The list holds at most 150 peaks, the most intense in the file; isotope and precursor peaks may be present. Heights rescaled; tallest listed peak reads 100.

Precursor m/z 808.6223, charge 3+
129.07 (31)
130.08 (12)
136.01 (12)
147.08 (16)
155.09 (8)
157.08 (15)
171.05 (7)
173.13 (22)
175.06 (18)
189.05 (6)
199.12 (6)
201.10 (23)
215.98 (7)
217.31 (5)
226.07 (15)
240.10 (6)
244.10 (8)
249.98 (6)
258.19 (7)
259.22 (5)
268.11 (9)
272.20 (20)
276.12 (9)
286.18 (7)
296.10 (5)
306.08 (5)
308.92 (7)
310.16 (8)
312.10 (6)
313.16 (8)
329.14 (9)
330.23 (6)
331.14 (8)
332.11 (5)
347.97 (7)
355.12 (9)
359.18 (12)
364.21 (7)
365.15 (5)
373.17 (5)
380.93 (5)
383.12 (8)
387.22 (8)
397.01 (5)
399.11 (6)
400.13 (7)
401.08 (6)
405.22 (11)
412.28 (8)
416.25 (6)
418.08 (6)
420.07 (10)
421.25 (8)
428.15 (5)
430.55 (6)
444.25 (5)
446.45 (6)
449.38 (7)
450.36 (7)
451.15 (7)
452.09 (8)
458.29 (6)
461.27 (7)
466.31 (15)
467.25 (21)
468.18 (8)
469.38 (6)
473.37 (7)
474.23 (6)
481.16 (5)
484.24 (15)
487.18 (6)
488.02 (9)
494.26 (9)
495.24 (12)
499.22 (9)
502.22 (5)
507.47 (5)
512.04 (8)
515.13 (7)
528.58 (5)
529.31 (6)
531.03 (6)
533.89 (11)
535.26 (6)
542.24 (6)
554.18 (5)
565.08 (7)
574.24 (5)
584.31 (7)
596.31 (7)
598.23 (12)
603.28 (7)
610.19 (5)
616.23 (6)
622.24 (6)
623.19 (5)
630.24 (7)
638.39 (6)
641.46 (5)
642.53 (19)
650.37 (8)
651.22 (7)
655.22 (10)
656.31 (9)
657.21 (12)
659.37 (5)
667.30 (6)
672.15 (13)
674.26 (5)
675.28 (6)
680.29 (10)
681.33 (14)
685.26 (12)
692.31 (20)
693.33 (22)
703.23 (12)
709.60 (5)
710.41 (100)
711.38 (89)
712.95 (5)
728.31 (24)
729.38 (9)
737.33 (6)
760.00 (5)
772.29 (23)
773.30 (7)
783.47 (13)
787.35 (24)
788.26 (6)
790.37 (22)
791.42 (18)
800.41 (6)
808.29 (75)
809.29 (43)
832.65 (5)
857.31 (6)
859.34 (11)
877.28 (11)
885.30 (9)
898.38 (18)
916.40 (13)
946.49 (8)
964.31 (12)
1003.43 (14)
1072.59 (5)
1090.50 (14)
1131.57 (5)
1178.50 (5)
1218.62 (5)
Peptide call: [+42.0106]-AEAKSSSSSSSSSSEDS[+79.9663]S[+79.9663]EEEK
Probability: 55%
Other contenders: [+42.0106]-AEAKSSSSSSSSS[+79.9663]SEDSS[+79.9663]EEEK 10%; [+42.0106]-AEAKSSSSSSSSSS[+79.9663]EDSS[+79.9663]EEEK 10%; [+42.0106]-AEAKSSSSSSSSS[+79.9663]SEDS[+79.9663]SEEEK 5%
Same sequence; the site is what is uncertain.
Fragment ions under the best match: 129.07 -> y1-H2O, 147.08 -> y1, 276.12 -> y2, 286.18 -> a3, 405.22 -> y3, 529.31 -> b5, 598.23 -> b6-H2O, 603.28 -> y5-H3PO4, 616.23 -> b6, 657.21 -> b14++, 685.26 -> b7-H2O, 703.23 -> b7, 772.29 -> b8-H2O, 790.37 -> b8, 859.34 -> b9-H2O, 877.28 -> b9, 885.30 -> y7-H3PO4, 964.31 -> b10, 1090.50 -> b21-H3PO4++

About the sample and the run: Species sampled: Mus musculus. MS used: Orbitrap Fusion Lumos. Fragments were measured at unit resolution, so match them within 0.5 m/z.